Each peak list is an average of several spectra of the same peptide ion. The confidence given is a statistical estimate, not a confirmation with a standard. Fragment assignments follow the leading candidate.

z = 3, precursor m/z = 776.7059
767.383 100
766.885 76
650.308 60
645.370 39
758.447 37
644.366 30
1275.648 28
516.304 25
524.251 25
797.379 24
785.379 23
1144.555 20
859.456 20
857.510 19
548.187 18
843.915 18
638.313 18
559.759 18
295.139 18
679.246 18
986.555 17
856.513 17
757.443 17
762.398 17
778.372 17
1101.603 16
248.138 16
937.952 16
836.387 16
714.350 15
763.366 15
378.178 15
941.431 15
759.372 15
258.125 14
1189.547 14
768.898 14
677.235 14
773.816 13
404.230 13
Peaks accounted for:
650.308 → y5
797.379 → y6 +F
1189.547 → b12
778.372 → y14-H2O(2+)
638.313 → b7-H2O
Proposed peptide: ALLGDDAVYEAAAAEAFPEYNK, probability 60%

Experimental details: Species: Zea mays. The fragments were produced by CID.